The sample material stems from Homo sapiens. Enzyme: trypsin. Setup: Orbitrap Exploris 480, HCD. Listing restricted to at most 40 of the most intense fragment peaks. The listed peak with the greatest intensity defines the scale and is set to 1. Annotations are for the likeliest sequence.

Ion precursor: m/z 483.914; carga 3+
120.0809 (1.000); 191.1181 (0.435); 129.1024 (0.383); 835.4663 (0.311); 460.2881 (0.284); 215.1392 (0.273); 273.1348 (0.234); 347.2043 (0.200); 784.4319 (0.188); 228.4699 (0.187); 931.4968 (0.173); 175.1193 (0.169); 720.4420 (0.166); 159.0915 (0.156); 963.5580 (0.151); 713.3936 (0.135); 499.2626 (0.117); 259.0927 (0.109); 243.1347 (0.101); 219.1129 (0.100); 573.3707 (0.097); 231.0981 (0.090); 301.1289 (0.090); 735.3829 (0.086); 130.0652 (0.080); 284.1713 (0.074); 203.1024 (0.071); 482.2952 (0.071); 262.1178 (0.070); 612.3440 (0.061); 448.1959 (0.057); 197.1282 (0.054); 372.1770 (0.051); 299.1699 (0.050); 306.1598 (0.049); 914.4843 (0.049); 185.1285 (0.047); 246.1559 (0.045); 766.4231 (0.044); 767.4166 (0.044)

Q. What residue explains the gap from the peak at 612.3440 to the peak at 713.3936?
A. Subtraction gives 101.0496, which matches the residue mass of threonine (T) (101.0477).

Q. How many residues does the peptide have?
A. 12 residues long.

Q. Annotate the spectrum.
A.
284.1713  y(2) +HK
499.2626  y(4) +TN
612.3440  y(5) +L
713.3936  y(6) +T
784.4319  y(7) +A
931.4968  y(8) +F
219.1129  b(2) +AF
129.1024  y(1)-H2O
766.4231  y(7)-H2O
191.1181  a(2)
197.1282  internal TL-H2O
215.1392  internal TL
262.1178  internal FN
273.1348  internal NW-CO
301.1289  internal NW
448.1959  internal FNW
120.0809  immonium F
159.0915  immonium W

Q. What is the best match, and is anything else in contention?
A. AFNWFATLTNHK (very high, 99%)
Probable co-eluting peptide: IEEIKDFLLTAR/3 at m/z 483.28, with y(1) 175.1193, b(2) 243.1347, y(2) 246.1559, y(3) 347.2043, b(3) 372.1770, y(4) 460.2881, y(5) 573.3707, y(6) 720.4420, y(7) 835.4663, y(8) 963.5580